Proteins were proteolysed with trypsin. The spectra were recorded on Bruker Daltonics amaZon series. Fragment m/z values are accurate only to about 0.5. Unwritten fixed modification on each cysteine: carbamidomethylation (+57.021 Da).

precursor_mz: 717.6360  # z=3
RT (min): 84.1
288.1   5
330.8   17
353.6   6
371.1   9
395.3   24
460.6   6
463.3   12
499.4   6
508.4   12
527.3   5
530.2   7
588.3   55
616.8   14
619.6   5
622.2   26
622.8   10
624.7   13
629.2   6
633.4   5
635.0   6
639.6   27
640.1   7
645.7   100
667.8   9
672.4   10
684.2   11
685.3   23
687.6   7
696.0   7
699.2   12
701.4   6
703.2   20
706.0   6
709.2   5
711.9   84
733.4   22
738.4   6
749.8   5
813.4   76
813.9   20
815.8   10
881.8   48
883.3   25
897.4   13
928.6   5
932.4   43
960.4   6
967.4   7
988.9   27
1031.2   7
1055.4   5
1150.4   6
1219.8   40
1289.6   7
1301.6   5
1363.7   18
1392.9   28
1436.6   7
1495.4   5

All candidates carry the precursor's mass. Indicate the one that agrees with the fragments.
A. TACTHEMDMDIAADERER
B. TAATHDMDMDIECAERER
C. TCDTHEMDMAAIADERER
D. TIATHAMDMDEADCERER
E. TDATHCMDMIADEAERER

E fits best. Matched b and y ion counts: 2 for A, 4 for B, 2 for C, 5 for D and 14 for E.

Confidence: 0.99
Peak identities: {"330.8": "y5++", "395.3": "y6++", "1219.8": "y10", "667.8": "y11++", "733.4": "y12++", "813.4": "y13++", "881.8": "y14++", "588.3": "y14+++", "622.2": "y15+++", "645.7": "y16+++", "684.2": "y17+++", "288.1": "b3", "624.7": "b11++", "616.8": "b16+++", "988.9": "b17++", "371.1": "b4-H2O", "932.4": "b8 or y15++", "711.9": "p-H2O+++"}